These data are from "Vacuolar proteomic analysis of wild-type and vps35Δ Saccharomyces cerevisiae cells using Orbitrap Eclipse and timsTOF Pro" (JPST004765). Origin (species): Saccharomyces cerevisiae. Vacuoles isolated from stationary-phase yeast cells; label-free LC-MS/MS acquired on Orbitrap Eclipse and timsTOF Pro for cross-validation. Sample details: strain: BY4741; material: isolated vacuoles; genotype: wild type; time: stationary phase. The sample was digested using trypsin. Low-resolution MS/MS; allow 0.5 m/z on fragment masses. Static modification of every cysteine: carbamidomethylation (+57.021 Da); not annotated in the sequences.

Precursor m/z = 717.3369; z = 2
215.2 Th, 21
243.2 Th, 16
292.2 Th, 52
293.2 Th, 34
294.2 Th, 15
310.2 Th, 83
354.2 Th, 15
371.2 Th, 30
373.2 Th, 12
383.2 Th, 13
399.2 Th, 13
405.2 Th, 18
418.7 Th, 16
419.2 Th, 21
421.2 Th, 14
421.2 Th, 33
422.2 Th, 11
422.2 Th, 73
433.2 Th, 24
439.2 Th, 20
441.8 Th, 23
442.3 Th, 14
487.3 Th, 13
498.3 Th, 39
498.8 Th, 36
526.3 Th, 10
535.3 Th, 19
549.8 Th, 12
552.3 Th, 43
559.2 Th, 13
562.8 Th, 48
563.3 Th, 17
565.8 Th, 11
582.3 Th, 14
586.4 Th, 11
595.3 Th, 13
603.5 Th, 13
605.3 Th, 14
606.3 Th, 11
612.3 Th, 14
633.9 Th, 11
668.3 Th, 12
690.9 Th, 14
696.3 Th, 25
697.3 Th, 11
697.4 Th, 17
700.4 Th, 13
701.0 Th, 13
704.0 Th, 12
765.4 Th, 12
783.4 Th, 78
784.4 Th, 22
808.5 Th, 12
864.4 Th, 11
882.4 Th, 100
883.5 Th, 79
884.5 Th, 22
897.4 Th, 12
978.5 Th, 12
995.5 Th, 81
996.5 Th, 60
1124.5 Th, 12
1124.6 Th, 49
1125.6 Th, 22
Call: RYDFNSVIEQY
Probability correct: 0.99
Precursor error: -2.1 ppm
Intensity explained: 56%
Bonds covered: 6 of 10
Species: Saccharomyces cerevisiae
Precursor neutral mass: 1432.659 Da
Peptide ends: one end was not made by the enzyme
Peak labels: 292.2 = a_2 or y_2-18, 310.2 = y_2, 421.2 = y_3-18, 422.2 = y_3-17, 439.2 = y_3, 498.3 = b_8^2, 535.3 = y_4-17, 552.3 = y_4, 562.8 = b_9^2, 582.3 = b_4, 668.3 = a_5, 696.3 = b_5, 697.3 = b_5 iso1, 765.4 = b_6-18, 783.4 = b_6, 784.4 = b_6 iso1, 864.4 = b_7-18, 882.4 = b_7, 978.5 = b_8-17, 995.5 = b_8, 996.5 = b_8 iso1, 1124.6 = b_9, 1125.6 = b_9 iso1